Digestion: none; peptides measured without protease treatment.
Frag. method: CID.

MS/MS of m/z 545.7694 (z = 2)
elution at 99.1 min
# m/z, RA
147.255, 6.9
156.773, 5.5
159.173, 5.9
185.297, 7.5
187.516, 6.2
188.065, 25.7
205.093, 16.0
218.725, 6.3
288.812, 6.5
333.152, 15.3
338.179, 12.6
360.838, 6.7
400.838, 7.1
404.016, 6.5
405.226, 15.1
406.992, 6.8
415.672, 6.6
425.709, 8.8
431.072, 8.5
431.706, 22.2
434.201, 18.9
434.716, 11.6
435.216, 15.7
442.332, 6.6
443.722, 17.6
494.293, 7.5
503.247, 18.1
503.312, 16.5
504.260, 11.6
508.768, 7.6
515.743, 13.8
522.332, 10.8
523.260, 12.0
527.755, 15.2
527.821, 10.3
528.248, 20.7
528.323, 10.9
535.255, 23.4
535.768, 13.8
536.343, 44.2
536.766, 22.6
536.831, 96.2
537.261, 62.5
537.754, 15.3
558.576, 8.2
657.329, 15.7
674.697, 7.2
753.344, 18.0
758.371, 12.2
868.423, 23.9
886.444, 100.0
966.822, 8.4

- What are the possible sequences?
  {"TVHFATTQW": 0.99}

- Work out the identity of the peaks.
  b8 = 886.44 | precursor-NH3++ = 537.26 | b8-H2O = 868.42 | y4 = 535.26 | precursor-H2O++ = 536.77 | y3 = 434.20 | y6 = 753.34 | b8++ = 443.72 | y1 = 205.09 | b6 = 657.33 | b8-NH3++ = 435.22 | y2 = 333.15 | b3 = 338.18 | b7 = 758.37 | b8-H2O++ = 434.72